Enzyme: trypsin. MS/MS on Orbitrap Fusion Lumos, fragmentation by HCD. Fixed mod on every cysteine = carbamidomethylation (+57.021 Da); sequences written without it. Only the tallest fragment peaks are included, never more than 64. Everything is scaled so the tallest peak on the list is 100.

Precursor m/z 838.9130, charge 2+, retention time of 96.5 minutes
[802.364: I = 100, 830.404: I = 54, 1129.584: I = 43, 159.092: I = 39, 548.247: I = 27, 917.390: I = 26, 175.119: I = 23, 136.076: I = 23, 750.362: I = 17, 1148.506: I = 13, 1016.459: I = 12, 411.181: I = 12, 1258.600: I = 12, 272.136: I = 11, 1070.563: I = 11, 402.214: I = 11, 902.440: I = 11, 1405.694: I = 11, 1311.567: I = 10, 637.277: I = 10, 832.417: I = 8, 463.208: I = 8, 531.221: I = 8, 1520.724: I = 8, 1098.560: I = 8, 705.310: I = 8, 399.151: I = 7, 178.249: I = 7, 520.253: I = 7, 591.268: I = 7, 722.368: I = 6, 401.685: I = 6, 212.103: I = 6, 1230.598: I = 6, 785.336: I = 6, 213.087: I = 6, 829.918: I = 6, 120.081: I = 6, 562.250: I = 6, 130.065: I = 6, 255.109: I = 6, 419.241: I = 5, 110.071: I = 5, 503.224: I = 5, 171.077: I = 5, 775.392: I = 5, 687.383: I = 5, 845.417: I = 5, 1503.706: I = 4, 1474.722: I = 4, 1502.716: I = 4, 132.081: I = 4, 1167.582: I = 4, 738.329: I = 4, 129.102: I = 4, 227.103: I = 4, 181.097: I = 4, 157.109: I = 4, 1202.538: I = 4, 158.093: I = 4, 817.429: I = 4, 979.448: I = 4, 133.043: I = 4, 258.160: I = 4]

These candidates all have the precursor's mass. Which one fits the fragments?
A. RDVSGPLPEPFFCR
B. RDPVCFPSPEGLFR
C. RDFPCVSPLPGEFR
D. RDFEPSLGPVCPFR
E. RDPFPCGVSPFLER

D fits best. b and y ions matched to peaks: 5 for A, 5 for B, 6 for C, 14 for D and 6 for E.

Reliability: 99%
Assignments: 120.081 (immonium F) | 133.043 (immonium C(cam)) | 157.109 (y1-H2O) | 158.093 (y1-NH3) | 175.119 (y1) | 255.109 (b2-NH3) | 272.136 (b2) | 402.214 (y3-NH3) | 419.241 (y3) | 520.253 (a4) | 531.221 (b4-NH3) | 548.247 (b4) | 562.250 (y4-NH3) | 775.392 (y6) | 829.918 (prec-H2O++) | 830.404 (prec-NH3++) | 832.417 (y7) | 845.417 (b7) | 902.440 (b8) | 1070.563 (a10) | 1098.560 (b10) | 1129.584 (y10) | 1230.598 (a11) | 1258.600 (b11) | 1405.694 (y12) | 1474.722 (a13) | 1502.716 (b13) | 1503.706 (y13-NH3) | 1520.724 (y13)